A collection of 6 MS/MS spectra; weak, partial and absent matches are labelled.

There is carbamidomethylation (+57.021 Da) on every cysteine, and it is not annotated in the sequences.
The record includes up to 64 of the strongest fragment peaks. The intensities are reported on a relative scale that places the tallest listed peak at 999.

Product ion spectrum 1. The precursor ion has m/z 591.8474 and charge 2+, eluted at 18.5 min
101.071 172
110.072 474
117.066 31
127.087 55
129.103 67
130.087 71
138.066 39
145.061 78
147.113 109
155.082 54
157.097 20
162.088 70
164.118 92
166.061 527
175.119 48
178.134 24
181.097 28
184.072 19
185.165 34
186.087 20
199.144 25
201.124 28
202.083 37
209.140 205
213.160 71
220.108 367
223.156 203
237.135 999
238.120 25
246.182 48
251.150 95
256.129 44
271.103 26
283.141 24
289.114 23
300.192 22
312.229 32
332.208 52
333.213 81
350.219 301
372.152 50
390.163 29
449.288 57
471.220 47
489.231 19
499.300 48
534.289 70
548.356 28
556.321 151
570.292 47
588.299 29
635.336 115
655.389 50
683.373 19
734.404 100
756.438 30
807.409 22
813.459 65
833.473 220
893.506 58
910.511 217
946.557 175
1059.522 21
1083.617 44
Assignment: VHIVVTSNSVK
Confidence in the match: 99%
Intensity explained: 60%
Bond coverage: 9 of 10
Protein match: Collagen alpha-1(XII) chain (COL12A1, A0A3Q2HPX3)
Peak annotations: 110.072 is imm H, 129.103 is y1-18, 130.087 is y1-17, 147.113 is y1, 184.072 is int. SN-18, 185.165 is int. IV-28, 199.144 is int. VV, 201.124 is int. VT, 202.083 is int. SN, 209.140 is a2, 213.160 is int. IV, 223.156 is int. HI-28, 237.135 is b2, 246.182 is y2, 251.150 is int. HI, 271.103 is int. SNS-18, 289.114 is int. SNS, 300.192 is int. VVT, 312.229 is int. IVV, 332.208 is b3-18, 333.213 is y3, 350.219 is b3, 390.163 is int. TSNS, 449.288 is b4, 534.289 is y5, 548.356 is b5, 635.336 is y6, 734.404 is y7, 833.473 is y8, 946.557 is y9, 1083.617 is y10

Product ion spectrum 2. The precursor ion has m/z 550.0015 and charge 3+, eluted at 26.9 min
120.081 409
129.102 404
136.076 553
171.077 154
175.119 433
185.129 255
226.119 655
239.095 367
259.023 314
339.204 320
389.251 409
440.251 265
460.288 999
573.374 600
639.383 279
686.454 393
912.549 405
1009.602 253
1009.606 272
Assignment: KAPQLTPPELIALTR
Confidence in the match: 99%
Intensity explained: 68%
Bond coverage: 7 of 14
Protein match: Alpha-fetoprotein (AFP, P49066)
Peak annotations: 175.119 is y1, 185.129 is int. IA, 226.119 is int. PQ, 339.204 is int. PQL, 389.251 is y3, 440.251 is int. PQLT, 460.288 is y4, 573.374 is y5, 639.383 is b6, 686.454 is y6, 912.549 is y8, 1009.606 is y9

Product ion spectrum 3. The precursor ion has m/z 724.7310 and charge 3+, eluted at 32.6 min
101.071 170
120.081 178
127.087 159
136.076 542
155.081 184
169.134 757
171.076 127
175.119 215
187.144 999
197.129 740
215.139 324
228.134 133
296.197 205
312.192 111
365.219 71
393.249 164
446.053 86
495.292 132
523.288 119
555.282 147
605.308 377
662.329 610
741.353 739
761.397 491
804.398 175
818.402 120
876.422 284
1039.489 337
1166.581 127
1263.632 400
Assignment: TLPVPVVSLNIYDVGPTTMR
Confidence in the match: 90%
Intensity explained: 64%
Bond coverage: 8 of 19
Protein match: Collagen alpha-1(XII) chain (COL12A1, A0A3Q2HPX3)
Peak annotations: 127.087 is int. GP-28, 136.076 is imm Y, 155.081 is int. GP, 175.119 is y1, 187.144 is a2, 197.129 is b2-18, 215.139 is b2, 228.134 is int. LN, 296.197 is int. VPV, 312.192 is b3, 393.249 is b4-18, 605.308 is y5, 662.329 is y6, 761.397 is y7, 876.422 is y8, 1039.489 is y9

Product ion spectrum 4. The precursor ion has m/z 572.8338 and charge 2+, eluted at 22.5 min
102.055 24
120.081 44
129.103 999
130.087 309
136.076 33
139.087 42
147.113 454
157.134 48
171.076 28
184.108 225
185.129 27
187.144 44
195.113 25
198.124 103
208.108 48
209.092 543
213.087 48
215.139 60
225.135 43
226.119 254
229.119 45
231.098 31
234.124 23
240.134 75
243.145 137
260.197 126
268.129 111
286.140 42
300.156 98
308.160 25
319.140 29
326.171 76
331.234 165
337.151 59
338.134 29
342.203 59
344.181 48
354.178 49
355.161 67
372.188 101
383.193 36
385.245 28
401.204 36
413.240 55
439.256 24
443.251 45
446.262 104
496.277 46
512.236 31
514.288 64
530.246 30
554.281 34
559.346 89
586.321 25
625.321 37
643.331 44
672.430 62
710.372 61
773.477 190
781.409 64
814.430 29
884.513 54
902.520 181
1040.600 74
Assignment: NKETLLDAIK
Confidence in the match: 99%
Intensity explained: 62%
Bond coverage: 8 of 9
Protein match: Collagen alpha-1(XIV) chain (COL14A1, A0A9L0RD15)
Peak annotations: 102.055 is imm E, 129.103 is y1-18, 130.087 is y1-17, 147.113 is y1, 225.135 is b2-18, 226.119 is b2-17, 243.145 is b2, 260.197 is y2, 300.156 is int. LDA, 326.171 is int. ETL-18, 331.234 is y3, 342.203 is int. LLD, 344.181 is int. ETL, 354.178 is b3-18, 355.161 is b3-17, 372.188 is b3, 413.240 is int. LLDA, 443.251 is y8-17^2+, 446.262 is y4, 559.346 is y5, 586.321 is b5, 672.430 is y6, 773.477 is y7, 814.430 is b7, 884.513 is y8-18, 902.520 is y8

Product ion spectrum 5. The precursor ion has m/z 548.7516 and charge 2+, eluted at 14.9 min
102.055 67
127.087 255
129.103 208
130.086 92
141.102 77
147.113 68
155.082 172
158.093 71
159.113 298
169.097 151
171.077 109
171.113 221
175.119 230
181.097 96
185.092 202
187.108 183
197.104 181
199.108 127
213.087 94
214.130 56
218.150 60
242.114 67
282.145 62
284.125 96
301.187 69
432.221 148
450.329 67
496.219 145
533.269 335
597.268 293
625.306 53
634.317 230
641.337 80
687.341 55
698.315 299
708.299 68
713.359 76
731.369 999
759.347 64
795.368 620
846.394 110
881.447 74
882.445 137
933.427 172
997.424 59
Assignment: VSDPTTSSM[Oxidation]R
Confidence in the match: 99%
Intensity explained: 60%
Bond coverage: 7 of 9
Protein match: Collagen alpha-1(XII) chain (COL12A1, A0A3Q2HPX3)
Peak annotations: 158.093 is y1-17, 159.113 is a2, 169.097 is b2-18, 175.119 is y1, 187.108 is b2, 284.125 is b3-18, 432.221 is y4-64, 496.219 is y4, 533.269 is y5-64, 597.268 is y5, 634.317 is y6-64, 698.315 is y6, 731.369 is y7-64, 795.368 is y7, 846.394 is y8-64, 933.427 is y9-64, 997.424 is y9

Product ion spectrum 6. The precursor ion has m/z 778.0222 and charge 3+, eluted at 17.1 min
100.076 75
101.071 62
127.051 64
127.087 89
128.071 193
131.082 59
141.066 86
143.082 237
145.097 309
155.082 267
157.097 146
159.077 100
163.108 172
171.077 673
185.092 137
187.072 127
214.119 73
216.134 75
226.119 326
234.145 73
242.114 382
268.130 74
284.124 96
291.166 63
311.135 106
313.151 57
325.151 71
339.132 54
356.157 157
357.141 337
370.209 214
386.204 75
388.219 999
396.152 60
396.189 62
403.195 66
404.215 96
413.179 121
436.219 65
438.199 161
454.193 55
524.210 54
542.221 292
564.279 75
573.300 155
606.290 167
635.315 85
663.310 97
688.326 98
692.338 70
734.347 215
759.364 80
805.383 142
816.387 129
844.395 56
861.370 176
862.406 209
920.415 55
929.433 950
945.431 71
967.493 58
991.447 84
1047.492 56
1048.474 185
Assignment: unknown

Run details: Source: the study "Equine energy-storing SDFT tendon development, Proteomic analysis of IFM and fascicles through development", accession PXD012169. This one is from Equus caballus. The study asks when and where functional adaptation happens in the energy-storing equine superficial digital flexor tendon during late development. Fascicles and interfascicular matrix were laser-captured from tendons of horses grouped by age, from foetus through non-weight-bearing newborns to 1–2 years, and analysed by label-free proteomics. Laser capture microdissection of frozen SDFT sections; RapiGest solubilisation, trypsin digestion; UltiMate 3000 nanoLC on a 1 h gradient coupled to Q Exactive; label-free quantification in PEAKS. Digestion was done with trypsin. The spectra were recorded on Q Exactive.